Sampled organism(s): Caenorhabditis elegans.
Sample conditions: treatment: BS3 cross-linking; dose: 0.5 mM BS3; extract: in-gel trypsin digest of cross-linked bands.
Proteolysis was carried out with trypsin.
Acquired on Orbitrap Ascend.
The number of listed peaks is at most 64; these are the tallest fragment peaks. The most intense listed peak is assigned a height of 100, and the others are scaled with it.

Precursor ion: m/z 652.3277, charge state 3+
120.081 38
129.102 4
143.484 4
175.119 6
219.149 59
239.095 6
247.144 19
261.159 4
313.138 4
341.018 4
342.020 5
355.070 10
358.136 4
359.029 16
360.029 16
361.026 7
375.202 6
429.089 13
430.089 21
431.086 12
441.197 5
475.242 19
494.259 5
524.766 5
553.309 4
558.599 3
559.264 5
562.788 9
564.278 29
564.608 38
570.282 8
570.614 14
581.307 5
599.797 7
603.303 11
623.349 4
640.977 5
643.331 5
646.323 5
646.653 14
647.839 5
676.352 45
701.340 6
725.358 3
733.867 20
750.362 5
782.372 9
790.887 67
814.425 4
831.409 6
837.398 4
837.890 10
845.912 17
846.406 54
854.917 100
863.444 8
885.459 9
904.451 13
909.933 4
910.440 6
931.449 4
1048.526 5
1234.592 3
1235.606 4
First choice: FVQNDGGLHRLQDNWR (99%)
Chemical formula: C85H127N29O25; Calculated monoisotopic mass: 1953.9558 Da; Explained intensity: 63%; Bonds covered: 10 of 15; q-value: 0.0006; Precursor neutral mass: 1953.961 Da
Ions assigned:
mz,ion
120.081,immonium F
175.119,y1
219.149,a2
247.144,b2
358.136,internal QND
375.202,b3
475.242,y3
494.259,y7++
562.788,b10++
570.282,y14+++
570.614,y14+++ iso1
603.303,y15+++
646.323,p-H2O+++
646.653,p-NH3+++
647.839,y10++
676.352,y11++
725.358,y12-NH3++
733.867,y12++
782.372,y13-NH3++
790.887,y13++
845.912,y14-H2O++
846.406,y14-NH3++
854.917,y14++
904.451,y15++